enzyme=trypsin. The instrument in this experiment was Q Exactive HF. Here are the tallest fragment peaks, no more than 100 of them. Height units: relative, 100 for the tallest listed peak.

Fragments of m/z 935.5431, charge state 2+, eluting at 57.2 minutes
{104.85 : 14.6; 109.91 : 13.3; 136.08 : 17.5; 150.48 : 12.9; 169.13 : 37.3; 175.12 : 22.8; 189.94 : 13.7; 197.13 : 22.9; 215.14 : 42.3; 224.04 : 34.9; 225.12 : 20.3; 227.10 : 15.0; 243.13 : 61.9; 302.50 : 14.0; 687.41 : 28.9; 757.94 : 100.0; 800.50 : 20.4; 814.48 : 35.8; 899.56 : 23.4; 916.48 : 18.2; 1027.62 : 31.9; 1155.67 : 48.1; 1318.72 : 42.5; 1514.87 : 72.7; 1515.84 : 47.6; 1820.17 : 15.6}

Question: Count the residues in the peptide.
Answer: 16 residues in total.

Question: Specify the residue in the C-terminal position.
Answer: Arginine [R].

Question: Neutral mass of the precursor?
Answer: Using (m/z − 1.00728) × 2, the mass is 1869.072 Da.

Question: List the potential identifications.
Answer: EILPVYQQVLAELAKR
Confidence: 0.99

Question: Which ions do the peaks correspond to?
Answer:
  175.12 y1
  687.41 y6
  800.50 y7
  899.56 y8
  1027.62 y9
  1514.87 y13
  757.94 y13++
  814.48 y14++
  243.13 b2
  225.12 b2-H2O
  215.14 a2
  169.13 PV-CO internal
  197.13 PV internal
  136.08 Y immonium

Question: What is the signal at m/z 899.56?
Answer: Peak at m/z 899.56, assigned y8: the last 8 residues (VLAELAKR), charge 1+.

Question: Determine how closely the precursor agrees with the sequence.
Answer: Using the theoretical m/z of 935.5435, one obtains an error of -0.4 ppm.